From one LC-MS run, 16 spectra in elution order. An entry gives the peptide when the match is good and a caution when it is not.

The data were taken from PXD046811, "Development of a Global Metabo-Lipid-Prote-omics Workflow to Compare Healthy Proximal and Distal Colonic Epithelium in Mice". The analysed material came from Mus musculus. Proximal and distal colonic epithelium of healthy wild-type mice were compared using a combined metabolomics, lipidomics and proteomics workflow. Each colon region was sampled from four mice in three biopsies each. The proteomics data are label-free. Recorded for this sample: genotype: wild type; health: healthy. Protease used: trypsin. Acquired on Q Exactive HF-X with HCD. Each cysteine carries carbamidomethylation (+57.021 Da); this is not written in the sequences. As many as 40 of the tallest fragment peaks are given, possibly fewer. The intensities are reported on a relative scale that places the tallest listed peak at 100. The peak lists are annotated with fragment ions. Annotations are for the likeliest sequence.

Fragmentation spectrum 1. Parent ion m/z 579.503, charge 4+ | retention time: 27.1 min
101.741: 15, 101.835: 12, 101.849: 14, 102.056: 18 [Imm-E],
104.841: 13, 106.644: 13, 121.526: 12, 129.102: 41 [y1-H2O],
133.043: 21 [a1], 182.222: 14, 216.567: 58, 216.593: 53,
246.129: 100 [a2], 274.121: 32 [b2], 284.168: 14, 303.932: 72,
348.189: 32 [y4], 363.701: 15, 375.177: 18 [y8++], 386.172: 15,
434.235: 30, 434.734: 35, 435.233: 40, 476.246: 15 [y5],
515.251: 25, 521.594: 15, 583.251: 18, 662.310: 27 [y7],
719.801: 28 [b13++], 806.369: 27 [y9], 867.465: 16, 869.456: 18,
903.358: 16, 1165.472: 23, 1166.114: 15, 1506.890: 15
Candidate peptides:
1. CLPGHKEEEDGEGAGSGEQGSGK | 90%
Molecular formula: C91H143N29O40S
Monoisotopic mass: 2313.9768 Da
Backbone bonds with an ion: 7 of 22
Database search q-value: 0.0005
From protein: Steroid hormone receptor ERR1 (Esrra, O08580)
Protein's organism: Mus musculus

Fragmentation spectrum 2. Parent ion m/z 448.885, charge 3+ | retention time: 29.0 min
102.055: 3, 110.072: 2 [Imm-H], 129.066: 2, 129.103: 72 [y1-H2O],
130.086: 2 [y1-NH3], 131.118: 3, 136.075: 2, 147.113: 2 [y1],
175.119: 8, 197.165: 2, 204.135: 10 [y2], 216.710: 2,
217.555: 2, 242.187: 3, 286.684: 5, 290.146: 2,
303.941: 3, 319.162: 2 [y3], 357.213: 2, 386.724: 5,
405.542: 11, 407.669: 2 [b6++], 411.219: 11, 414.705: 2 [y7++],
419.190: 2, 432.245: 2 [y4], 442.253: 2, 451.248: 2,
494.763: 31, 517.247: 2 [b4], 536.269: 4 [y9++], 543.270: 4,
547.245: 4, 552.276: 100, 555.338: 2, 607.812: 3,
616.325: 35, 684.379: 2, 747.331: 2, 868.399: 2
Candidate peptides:
1. LCKDCHVIDGK | 90%
Molecular formula: C55H93N17O18S2
Monoisotopic mass: 1343.6326 Da
Backbone bonds with an ion: 7 of 10
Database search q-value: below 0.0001
From protein: Tubulin polymerization-promoting protein (Tppp, Q7TQD2)
Protein's organism: Mus musculus

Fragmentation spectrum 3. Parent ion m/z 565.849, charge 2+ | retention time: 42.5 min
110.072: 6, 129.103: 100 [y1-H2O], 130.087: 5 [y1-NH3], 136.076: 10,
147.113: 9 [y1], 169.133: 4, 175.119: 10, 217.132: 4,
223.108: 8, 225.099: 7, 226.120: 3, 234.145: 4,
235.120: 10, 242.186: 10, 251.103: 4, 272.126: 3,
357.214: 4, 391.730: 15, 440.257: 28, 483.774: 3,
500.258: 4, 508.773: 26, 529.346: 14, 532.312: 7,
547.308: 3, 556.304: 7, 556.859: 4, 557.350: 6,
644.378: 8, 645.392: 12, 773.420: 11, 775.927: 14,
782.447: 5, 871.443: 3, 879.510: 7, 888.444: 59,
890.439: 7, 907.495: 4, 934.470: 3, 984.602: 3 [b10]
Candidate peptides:
1. RVVLITSGGTK | 60%

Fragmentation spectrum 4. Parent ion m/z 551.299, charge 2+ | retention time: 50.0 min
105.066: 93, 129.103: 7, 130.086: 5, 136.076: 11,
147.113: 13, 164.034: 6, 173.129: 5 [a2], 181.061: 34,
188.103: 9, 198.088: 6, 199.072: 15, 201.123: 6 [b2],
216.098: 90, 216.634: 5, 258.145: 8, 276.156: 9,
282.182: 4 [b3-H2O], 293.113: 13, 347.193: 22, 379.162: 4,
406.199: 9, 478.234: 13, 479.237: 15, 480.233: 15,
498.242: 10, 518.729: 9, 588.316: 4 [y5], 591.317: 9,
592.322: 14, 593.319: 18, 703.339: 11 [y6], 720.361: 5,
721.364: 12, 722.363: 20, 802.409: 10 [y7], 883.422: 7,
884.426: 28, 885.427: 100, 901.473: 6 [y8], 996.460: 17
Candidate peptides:
1. VTVVDVNEAR | 90%
Molecular formula: C46H80N14O17
Monoisotopic mass: 1100.5826 Da
Backbone bonds with an ion: 4 of 9
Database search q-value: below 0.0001
From protein: UDP-glucose 6-dehydrogenase (Ugdh, O70475)
Protein's organism: Mus musculus
Probably co-isolated: SQYEIMAEK, 2+, precursor 549.76. Ions: y1 147.113, b2 216.098, y2 276.156, y3 347.193, b3 379.162, y4 478.234, y5 591.317, y6 720.361, y7 883.422

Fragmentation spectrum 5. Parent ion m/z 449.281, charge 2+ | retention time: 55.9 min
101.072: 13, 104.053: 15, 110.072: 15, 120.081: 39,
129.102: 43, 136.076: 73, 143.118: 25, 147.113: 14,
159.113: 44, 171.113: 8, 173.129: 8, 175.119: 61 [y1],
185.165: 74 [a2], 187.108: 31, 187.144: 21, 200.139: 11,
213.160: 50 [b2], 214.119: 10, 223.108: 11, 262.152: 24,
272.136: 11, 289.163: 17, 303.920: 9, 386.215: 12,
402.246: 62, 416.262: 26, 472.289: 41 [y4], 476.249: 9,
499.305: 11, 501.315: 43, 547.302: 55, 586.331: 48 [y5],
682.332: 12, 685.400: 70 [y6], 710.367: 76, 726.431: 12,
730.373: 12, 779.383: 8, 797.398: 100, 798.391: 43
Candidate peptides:
1. VLVNPSLR | 99%
Molecular formula: C40H72N12O11
Monoisotopic mass: 896.5444 Da
Backbone bonds with an ion: 4 of 7
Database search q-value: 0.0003
From protein: Peptide deformylase, mitochondrial (Pdf, S4R2K0)
Protein's organism: Mus musculus

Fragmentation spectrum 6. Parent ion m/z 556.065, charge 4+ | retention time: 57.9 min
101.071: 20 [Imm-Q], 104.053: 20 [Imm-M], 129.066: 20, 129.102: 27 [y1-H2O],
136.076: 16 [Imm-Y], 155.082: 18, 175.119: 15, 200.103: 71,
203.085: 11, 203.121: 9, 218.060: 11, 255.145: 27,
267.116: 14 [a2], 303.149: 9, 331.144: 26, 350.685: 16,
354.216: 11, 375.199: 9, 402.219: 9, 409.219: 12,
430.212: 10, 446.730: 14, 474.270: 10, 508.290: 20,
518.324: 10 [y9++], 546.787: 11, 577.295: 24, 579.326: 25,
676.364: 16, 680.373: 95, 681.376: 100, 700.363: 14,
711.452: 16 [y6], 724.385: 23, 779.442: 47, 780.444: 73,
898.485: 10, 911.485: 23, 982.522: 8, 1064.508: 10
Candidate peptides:
1. MYQSRPGPVAVPVQPTRPIK | 60%
Probably co-isolated: GAAMVTAVAYR, 2+, precursor 555.29. Ions: b2 129.066, y1 175.119, b3 200.103, b4 331.144, y3 409.219, b5 430.212, y4 508.290, y5 579.326, y6 680.373, y7 779.442

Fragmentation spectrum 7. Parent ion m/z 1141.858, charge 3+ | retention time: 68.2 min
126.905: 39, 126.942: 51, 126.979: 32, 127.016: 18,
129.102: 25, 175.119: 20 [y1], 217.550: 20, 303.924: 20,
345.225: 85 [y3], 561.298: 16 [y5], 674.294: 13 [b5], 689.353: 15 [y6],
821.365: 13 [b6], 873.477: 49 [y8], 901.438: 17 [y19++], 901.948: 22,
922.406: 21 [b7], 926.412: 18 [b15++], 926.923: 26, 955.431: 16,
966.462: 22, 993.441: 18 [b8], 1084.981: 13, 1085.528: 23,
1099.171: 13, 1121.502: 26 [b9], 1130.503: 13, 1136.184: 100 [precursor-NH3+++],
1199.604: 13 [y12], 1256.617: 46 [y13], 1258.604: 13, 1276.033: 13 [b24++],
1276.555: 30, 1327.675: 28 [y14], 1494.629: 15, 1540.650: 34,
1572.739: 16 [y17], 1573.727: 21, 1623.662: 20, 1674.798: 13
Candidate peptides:
1. ERMEQFTAQNEEEKTGGMAGGGPDALQTDGLR | 90%
Molecular formula: C139H223N43O54S2
Monoisotopic mass: 3422.5467 Da
Backbone bonds with an ion: 15 of 31
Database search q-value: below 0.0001
From protein: Synaptopodin-2 (Synpo2, Q91YE8)
Protein's organism: Mus musculus

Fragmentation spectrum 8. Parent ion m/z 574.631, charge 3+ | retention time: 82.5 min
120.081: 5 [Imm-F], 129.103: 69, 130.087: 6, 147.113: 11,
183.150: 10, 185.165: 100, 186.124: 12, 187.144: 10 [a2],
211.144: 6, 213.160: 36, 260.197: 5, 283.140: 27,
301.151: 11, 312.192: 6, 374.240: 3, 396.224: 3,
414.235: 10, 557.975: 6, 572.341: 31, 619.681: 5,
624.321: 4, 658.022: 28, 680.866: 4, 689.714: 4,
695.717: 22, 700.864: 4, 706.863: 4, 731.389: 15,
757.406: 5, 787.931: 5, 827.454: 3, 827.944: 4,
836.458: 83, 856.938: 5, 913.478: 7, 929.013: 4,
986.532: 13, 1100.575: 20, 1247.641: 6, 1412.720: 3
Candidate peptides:
1. TISKLEYSDFSIRY | 60%

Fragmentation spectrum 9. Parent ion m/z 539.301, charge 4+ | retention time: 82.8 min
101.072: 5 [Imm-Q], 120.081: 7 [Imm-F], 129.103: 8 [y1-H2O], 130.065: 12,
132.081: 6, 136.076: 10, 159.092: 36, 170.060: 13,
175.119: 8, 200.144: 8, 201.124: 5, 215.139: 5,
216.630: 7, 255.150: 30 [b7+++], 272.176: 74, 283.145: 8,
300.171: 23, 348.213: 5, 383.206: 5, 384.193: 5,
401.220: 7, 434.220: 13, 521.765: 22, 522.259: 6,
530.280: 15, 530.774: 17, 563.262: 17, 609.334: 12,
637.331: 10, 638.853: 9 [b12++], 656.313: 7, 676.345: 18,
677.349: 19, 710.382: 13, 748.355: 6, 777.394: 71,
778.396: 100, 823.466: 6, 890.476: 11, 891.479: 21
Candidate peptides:
1. LHDKGVLLGIDDLQTNKFK | 45%
Probably co-isolated: WLTLEVCR, 2+, precursor 538.78. Ions: y1 175.119, b2 300.171, b3 401.220, y3 434.220, y4 563.262, y5 676.345, y6 777.394, y7 890.476

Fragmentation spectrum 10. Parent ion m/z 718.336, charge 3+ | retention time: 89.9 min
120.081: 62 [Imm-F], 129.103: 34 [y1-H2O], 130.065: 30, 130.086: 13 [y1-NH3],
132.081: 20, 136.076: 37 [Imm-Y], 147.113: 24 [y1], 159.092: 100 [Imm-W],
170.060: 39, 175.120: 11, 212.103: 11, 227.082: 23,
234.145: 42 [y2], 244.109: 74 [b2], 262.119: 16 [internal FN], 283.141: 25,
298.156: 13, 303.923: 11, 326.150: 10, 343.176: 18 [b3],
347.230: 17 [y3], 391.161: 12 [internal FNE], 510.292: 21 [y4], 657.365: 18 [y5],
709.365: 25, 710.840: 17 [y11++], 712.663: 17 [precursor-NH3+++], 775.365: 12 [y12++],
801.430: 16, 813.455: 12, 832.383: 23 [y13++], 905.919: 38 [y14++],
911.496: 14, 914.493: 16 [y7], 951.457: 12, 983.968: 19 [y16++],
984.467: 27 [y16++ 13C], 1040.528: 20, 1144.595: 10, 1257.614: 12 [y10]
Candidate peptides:
1. WGVFNEYNNDEKFYLSK | 99%
Molecular formula: C101H137N23O30
Monoisotopic mass: 2151.9902 Da
Backbone bonds with an ion: 13 of 16
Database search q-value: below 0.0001
From protein: Calcium-activated chloride channel regulator 1 (Clca1, Q9D7Z6)
Protein's organism: Mus musculus

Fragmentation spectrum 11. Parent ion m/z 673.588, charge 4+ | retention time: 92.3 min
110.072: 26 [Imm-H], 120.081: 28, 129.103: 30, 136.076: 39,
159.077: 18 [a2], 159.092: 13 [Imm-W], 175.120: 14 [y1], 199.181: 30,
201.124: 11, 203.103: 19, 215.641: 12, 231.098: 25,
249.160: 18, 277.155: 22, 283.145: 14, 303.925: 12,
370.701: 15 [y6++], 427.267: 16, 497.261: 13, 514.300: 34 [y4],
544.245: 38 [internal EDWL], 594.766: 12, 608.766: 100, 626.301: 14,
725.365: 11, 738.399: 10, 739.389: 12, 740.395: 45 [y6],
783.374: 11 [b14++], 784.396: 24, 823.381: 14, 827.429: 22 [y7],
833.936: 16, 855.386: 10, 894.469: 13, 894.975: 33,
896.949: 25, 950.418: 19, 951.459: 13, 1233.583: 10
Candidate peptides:
1. DAPVLHICESKAEDWLSPEPLER | 60%

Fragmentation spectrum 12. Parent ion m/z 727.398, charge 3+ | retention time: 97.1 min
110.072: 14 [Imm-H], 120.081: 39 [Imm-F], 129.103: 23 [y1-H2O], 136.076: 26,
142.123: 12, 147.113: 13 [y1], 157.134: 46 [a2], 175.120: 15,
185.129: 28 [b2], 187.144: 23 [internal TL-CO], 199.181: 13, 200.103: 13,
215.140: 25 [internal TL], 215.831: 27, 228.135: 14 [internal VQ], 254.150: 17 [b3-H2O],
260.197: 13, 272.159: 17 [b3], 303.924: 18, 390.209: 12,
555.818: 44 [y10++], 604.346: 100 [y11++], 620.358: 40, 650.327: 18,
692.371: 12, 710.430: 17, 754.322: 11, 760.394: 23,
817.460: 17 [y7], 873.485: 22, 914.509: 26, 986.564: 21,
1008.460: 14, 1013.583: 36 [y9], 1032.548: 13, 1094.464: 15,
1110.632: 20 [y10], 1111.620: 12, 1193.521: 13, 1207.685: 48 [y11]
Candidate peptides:
1. ALSMTLVQEPPPVSTVVHFK | 90%
Molecular formula: C100H162N24O28S
Monoisotopic mass: 2179.1711 Da
Backbone bonds with an ion: 7 of 19
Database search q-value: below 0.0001
From protein: Tensin-3 (Tns3, Q5SSZ5)
Protein's organism: Mus musculus
Probably co-isolated: EHVEVCPDAGVIIQELSQR, 3+, precursor 727.03. Ions: y1 175.120, y3 390.209, b6 754.322, y6 760.394, y7 873.485, y8 986.564, b10 1094.464, b11 1193.521

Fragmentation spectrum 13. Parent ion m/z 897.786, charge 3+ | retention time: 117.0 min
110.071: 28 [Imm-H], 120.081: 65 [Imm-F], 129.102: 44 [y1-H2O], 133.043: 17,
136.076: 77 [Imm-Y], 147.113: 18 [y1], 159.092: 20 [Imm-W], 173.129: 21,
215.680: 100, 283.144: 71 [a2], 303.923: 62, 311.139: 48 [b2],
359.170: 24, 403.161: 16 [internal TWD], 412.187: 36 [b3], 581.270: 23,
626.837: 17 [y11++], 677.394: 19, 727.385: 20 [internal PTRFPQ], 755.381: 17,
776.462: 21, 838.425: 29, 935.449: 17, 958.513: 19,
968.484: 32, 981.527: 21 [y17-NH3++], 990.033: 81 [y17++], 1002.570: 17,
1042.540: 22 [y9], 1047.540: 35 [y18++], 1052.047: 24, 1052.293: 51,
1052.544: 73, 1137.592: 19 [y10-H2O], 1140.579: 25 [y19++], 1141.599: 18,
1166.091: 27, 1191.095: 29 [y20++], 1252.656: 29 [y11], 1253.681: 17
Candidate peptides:
1. YFTWDPTRFPQPLNMLEHLASK | 90%
Molecular formula: C126H183N31O33S
Monoisotopic mass: 2690.3315 Da
Backbone bonds with an ion: 7 of 21
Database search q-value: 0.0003
From protein: Neutral alpha-glucosidase AB (Ganab, Q8BHN3)
Protein's organism: Mus musculus

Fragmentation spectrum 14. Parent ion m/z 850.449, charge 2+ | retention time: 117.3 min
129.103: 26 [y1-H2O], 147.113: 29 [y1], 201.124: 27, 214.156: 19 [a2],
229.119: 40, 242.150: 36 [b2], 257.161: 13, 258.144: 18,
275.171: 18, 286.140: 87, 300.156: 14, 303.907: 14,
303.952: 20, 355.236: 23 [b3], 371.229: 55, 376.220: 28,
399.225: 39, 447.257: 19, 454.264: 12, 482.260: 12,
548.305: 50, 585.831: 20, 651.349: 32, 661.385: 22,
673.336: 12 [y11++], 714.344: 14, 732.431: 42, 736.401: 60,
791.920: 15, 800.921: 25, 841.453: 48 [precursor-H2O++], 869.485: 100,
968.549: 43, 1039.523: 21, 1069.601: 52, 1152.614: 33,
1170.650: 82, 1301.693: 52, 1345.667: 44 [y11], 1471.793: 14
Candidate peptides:
1. QLIPFFTTLNCAFK | 60%

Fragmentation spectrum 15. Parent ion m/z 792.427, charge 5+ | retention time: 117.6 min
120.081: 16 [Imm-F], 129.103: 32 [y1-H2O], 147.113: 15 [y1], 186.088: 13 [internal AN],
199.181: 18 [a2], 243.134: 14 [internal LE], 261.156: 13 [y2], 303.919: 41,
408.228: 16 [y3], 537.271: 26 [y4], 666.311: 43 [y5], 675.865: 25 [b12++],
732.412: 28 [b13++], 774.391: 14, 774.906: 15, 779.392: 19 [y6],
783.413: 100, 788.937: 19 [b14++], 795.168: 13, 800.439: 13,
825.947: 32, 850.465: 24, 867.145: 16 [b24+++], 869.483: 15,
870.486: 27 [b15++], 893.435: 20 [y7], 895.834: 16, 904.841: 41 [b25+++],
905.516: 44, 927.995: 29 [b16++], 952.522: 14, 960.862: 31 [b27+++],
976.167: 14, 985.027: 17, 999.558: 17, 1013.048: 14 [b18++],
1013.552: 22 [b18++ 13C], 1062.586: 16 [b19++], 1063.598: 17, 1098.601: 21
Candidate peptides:
1. ILTGDHVNHLIHLIYDLGVAPHIGLPANANLEEFNK | 90%
Molecular formula: C181H281N49O51
Monoisotopic mass: 3957.0901 Da
Backbone bonds with an ion: 17 of 35
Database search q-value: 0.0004
From protein: CCA tRNA nucleotidyltransferase 1, mitochondrial (Trnt1, Q8K1J6)
Protein's organism: Mus musculus

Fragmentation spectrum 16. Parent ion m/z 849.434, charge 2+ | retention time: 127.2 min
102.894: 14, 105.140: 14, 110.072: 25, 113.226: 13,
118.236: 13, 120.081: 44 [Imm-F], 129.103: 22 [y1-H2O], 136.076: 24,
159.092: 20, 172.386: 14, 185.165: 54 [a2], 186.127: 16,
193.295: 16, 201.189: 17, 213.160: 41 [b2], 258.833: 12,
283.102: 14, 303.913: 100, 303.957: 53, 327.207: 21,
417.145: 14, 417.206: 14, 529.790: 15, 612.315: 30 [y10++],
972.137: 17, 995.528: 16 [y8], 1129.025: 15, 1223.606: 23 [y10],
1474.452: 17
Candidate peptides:
1. LVFDPMELSVLFCK | 60%